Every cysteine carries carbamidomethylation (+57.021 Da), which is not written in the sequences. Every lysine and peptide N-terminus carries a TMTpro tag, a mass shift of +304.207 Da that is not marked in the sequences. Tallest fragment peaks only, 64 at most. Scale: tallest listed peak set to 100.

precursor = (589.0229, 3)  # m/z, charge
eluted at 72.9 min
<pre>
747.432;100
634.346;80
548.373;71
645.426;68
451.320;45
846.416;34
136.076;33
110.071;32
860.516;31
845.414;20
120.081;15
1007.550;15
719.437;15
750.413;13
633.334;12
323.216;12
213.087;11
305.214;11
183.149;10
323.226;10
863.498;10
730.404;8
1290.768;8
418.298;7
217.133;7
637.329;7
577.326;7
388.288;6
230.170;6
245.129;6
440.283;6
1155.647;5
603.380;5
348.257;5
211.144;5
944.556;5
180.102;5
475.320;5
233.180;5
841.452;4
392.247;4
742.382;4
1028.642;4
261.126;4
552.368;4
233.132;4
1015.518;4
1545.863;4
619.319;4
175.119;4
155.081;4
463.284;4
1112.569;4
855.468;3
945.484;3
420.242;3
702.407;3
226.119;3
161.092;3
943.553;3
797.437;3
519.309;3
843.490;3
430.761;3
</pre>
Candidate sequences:
#1 SANGLLM(+15.99)LPPK, probability 99%
Mods: oxidation on M7
Elemental formula: C67[13C]14H139N15[15N]4O21S
Calculated monoisotopic mass: 1764.0465 Da
Precursor error: +0.2 ppm
Protein match: Gephyrin (Gphn, Q03555)
Position in protein: 737-747
Species: Rattus norvegicus
Precursor neutral mass: 1764.047 Da
Residues the ladder does not order: none
Peak assignments:
451.320 y1
548.373 y2
645.426 y3
323.216 y3 2+
392.247 b1
463.284 b2
577.326 b3
634.346 b4
747.432 b5
860.516 b6
1007.550 b7
730.404 b5-NH3
843.490 b6-NH3
943.553 b7-CH4SO
719.437 a5
183.149 int LP-CO
211.144 int LP
233.132 int LM(+15.99)-CO
261.126 int LM(+15.99)
305.214 intact tag

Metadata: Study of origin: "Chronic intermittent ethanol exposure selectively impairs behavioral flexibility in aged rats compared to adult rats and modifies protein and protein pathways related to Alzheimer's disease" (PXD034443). The biological material was derived from Rattus norvegicus. Sample conditions: material: hippocampus; time: aged (70 weeks old at start); tmt mix: ethanol gavage and water gavage rats; fraction: 16. Enzymatic digestion was performed using trypsin. Instrument for these spectra: Q Exactive HF.